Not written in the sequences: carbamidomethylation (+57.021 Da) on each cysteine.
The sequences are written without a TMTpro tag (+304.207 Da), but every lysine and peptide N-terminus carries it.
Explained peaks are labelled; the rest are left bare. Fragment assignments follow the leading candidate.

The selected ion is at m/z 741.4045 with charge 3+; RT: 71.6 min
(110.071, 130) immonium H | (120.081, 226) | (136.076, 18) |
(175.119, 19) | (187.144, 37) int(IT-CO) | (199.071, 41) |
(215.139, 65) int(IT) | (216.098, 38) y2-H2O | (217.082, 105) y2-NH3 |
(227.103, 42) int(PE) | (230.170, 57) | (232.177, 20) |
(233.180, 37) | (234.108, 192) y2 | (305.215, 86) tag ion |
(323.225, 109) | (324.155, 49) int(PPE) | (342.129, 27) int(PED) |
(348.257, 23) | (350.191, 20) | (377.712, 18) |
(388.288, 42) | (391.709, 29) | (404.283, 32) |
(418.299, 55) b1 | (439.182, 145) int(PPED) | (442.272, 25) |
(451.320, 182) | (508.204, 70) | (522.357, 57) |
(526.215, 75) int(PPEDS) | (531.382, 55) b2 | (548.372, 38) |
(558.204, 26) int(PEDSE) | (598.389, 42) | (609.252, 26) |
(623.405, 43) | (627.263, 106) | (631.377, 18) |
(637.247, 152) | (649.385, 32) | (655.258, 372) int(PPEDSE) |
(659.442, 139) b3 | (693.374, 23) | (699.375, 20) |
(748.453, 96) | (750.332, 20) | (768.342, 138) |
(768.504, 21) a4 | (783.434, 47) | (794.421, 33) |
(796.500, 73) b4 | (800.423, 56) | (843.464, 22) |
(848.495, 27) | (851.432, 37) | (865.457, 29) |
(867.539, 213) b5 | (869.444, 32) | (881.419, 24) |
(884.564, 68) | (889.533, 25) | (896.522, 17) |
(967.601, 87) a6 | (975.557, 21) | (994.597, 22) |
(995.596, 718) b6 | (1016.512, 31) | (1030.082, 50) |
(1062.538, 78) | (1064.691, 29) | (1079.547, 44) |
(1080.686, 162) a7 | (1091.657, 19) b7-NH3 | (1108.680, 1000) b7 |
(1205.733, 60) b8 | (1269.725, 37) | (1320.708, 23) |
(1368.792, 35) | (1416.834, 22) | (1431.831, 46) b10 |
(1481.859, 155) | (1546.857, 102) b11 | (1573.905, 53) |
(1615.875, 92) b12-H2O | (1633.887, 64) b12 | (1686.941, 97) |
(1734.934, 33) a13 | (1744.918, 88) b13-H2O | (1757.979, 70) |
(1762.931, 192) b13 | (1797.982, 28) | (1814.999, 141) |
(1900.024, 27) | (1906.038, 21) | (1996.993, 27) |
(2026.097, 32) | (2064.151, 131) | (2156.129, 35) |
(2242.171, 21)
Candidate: LIQHAQIPPEDSEIITN
Reliability: very strong
Modifications: only the fixed ones | Formula: C92[13C]7H161N23[15N]2O32 | Calculated mass: 2221.1915 Da | Explained intensity: 57% | Neutral mass: 2221.192 Da

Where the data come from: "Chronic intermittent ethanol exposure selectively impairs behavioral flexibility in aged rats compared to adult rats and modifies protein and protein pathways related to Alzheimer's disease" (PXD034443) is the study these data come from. The specimen is from Rattus norvegicus. Sample conditions: material: hippocampus; time: aged (70 weeks old at start); tmt mix: ethanol gavage and water gavage rats; fraction: 20. The digesting enzyme was trypsin. Mass spectrometer used: Q Exactive HF.